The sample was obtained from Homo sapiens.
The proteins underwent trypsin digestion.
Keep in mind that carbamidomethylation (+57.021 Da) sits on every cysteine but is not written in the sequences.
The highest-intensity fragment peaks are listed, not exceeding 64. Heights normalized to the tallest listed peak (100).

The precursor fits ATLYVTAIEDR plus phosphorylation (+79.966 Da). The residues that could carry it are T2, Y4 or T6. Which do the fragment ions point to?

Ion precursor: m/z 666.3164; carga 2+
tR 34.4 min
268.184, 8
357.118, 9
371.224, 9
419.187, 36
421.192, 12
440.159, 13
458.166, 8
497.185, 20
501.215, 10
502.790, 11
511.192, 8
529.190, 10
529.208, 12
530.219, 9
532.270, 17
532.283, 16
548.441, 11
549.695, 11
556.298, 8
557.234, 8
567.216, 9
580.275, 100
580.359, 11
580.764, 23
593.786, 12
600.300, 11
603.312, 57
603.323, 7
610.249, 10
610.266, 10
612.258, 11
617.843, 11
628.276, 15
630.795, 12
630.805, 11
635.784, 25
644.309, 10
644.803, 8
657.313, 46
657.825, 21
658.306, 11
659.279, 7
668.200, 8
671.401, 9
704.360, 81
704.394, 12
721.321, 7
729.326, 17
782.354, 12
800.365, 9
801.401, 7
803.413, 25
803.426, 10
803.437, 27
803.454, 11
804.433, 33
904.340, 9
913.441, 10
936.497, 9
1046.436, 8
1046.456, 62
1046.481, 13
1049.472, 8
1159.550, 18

What is seen for y9 2+ at 580.275, y8 at 1046.456 and y9 at 1159.550 fits Y4 and does not fit T2. Placement on Y4 fits b4 at 529.208, b5 at 628.276 and y6 at 704.360; placement on T6 does not. It is on Y4, making the peptide ATLY[Phospho]VTAIEDR.

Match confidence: confident
Peak identities: 419.187 [y3], 501.215 [a4], 511.192 [b4-H2O], 529.208 [b4], 532.270 [y4], 557.234 [int TLY[Phospho]V], 580.275 [y9 2+], 603.312 [y5], 610.266 [b5-H2O], 628.276 [b5], 630.795 [y10 2+], 657.313 [parent-H2O 2+], 704.360 [y6], 729.326 [b6], 782.354 [b7-H2O], 800.365 [b7], 803.426 [y7], 913.441 [b8], 1046.456 [y8], 1159.550 [y9]